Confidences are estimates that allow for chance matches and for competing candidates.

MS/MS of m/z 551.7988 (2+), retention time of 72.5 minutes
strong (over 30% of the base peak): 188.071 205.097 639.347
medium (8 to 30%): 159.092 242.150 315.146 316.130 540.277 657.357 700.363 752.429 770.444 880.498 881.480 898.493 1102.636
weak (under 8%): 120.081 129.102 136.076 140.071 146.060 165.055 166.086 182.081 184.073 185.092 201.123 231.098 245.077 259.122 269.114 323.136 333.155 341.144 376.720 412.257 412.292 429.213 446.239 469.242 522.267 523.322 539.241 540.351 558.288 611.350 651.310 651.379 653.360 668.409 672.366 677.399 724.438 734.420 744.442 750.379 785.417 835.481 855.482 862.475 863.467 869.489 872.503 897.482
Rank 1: ETQKAVLQW
How sure: secure, 99%
Formula: C50H79N13O15
Precursor error: +1.1 ppm
Explained intensity: 51%
Cleavages seen: 6 of 8
Protein match: ERO1-like protein alpha (ERO1A, Q96HE7)
Location: 147-155
Species: Homo sapiens
Precursor neutral mass: 1101.583 Da
Order not fixed by the main ion series: E1-T2, K4-A5
Peak annotations: 159.09 [immonium W] | 205.10 [y1] | 231.10 [b2] | 242.15 [internal-LQ] | 315.15 [y2-H2O] | 316.13 [y2-NH3] | 333.16 [y2] | 341.14 [b3-H2O] | 376.72 [b7-H2O++] | 412.26 [internal-AVLQ] | 412.29 [internal-KAVL] | 429.21 [y3-NH3] | 446.24 [y3] | 469.24 [b4-H2O] | 540.28 [b5-H2O] | 558.29 [b5] | 639.35 [b6-H2O] | 657.36 [b6] | 744.44 [y6] | 752.43 [b7-H2O] | 770.44 [b7] | 855.48 [y7-NH3] | 872.50 [y7] | 880.50 [b8-H2O] | 881.48 [b8-NH3] | 898.49 [b8]

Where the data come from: Material from Homo sapiens was analysed. Sample details: material: primary tumor tissue (large intestine); clinical group: colorectal adenocarcinoma; extract: HLA class I peptides (W6/32 immunoprecipitation). The workflow contained no protease digestion step. Spectra were acquired on Orbitrap Ascend.